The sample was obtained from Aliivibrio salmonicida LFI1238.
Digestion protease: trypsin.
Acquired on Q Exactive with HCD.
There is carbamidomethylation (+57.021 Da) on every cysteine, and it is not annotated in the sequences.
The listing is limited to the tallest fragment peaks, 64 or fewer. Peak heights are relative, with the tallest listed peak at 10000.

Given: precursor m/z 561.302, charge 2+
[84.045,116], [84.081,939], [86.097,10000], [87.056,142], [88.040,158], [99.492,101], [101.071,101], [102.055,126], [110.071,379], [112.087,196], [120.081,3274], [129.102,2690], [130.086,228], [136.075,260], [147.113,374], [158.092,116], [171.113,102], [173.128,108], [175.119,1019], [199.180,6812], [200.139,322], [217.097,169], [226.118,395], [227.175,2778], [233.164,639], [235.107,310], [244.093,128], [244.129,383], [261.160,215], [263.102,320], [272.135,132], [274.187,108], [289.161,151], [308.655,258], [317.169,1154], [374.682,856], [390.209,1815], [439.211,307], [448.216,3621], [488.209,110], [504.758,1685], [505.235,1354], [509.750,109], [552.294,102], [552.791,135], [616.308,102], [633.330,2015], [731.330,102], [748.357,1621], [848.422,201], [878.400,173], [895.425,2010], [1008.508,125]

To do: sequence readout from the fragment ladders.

The precursor appears at m/z 561.302 with charge 2+; its neutral mass is 1120.589 Da.

y series, C-terminal end first, starting from the mass of water plus a proton (19.018):
y1 175.119: +156.101 = R
y2 289.161: +114.042 = N
y3 390.209: +101.048 = T
y4 505.235: +115.026 = D
y5 633.330: +128.095 = K
y6 748.357: +115.027 = D
y7 895.425: +147.068 = F
y8 1008.508: +113.083 = L/I
Step from the last y ion to MH+: 113.09 = L/I

So the match is LLFDKDTNR, and its mass works out to 1120.588 Da. The masses do not tell L from I, so that choice is not read from the ladders.

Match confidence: 99%
Assigned peaks: 175.119: y1; 289.161: y2; 390.209: y3; 505.235: y4; 633.330: y5; 317.169: y5++; 748.357: y6; 374.682: y6++; 895.425: y7; 448.216: y7++; 1008.508: y8; 504.758: y8++; 227.175: b2; 158.092: y1-NH3; 272.135: y2-NH3; 488.209: y4-NH3; 616.308: y5-NH3; 308.655: y5-NH3++; 731.330: y6-NH3; 878.400: y7-NH3; 439.211: y7-H2O++; 199.180: a2; 552.294: precursor-H2O++; 552.791: precursor-NH3++; 233.164: int LF-CO; 235.107: int FD-CO; 244.129: int DK; 261.160: int LF; 263.102: int FD; 84.081: immonium K-NH3; 86.097: immonium L/I; 87.056: immonium N; 88.040: immonium D; 112.087: immonium R-NH3; 120.081: immonium F